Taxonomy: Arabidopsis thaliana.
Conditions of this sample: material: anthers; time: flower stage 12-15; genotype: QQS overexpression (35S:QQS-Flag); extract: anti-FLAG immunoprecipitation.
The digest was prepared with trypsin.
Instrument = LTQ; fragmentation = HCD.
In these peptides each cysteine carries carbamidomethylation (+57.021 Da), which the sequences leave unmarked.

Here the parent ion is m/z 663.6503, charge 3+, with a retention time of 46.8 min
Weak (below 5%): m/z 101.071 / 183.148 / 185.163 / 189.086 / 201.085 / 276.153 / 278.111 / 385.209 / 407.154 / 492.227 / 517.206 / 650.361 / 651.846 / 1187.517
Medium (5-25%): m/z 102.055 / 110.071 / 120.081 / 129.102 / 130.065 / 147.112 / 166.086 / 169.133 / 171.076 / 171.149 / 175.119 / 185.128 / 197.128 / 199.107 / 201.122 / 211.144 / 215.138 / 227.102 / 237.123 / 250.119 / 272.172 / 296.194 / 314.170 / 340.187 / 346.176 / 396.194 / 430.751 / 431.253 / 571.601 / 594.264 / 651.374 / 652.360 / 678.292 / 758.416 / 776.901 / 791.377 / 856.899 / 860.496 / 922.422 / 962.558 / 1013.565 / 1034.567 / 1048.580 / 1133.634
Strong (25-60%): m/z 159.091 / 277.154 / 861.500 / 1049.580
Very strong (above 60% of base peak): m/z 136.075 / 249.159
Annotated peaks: 147.112 = y1 | 276.153 = y2 | 492.227 = y4 | 678.292 = y6 | 791.377 = y7 | 396.194 = y7^2 | 922.422 = y8 | 1187.517 = y10 | 594.264 = y10^2 | 856.899 = y14^2 | 571.601 = y14^3 | 277.154 = b2 | 129.102 = y1-18 | 249.159 = a2 | 199.107 = int PE-28 | 227.102 = int PE | 340.187 = int PEL | 101.071 = imm. Q | 102.055 = imm. E | 110.071 = imm. H | 136.075 = imm. Y | 159.091 = imm. W
Peptide: IYPELWHQMIGESEEK - high
Theoretical neutral mass: 1987.9350 Da; Precursor mass error: -3.0 ppm; Matched intensity: 52%; Cleavages seen: 8 of 15; Order taken from the database: I1-Y2, P3-W6, H7-Q8, G11-E12, S13-E14